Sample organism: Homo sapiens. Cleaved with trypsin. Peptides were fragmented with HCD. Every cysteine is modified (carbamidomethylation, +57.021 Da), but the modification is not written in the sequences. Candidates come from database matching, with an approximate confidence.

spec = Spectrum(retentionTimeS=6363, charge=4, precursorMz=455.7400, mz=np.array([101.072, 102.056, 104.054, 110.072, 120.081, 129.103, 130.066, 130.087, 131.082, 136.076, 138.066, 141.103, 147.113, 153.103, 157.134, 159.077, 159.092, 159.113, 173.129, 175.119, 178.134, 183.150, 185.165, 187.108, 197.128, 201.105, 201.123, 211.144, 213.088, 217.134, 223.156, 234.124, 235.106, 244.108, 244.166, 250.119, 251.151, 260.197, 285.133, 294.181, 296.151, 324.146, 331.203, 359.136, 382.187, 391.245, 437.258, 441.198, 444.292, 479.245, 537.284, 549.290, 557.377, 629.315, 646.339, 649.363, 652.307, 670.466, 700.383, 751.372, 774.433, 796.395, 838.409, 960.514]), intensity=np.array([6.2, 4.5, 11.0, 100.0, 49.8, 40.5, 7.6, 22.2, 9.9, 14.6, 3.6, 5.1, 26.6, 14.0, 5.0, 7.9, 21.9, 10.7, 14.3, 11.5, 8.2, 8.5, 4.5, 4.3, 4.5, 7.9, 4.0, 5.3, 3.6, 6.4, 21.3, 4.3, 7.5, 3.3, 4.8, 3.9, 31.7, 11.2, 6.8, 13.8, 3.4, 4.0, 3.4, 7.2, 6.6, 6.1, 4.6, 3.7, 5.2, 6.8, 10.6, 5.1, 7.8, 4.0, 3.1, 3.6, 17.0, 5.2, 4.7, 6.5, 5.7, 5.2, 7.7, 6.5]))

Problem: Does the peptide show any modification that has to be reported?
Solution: No, there is none to report.

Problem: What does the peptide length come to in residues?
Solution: Residues: 14.

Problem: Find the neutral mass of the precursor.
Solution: 1818.931 Da; that is (m/z − 1.00728) times 4.

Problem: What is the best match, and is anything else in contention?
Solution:
#1 HLPMPFHWKQEELK - secure

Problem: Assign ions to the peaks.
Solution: 101.072 is immonium Q; 102.056 is immonium E; 104.054 is immonium M; 110.072 is immonium H; 120.081 is immonium F; 129.103 is y1-H2O; 130.087 is y1-NH3; 147.113 is y1; 159.092 is immonium W; 183.150 is internal-LP-CO; 211.144 is internal-LP; 223.156 is a2; 251.151 is b2; 260.197 is y2; 285.133 is internal-FH; 296.151 is internal-HW-CO; 324.146 is internal-HW; 382.187 is internal-PFH; 479.245 is b4; 549.290 is y8²⁺; 629.315 is y5-NH3; 646.339 is y5; 774.433 is y6; 960.514 is y7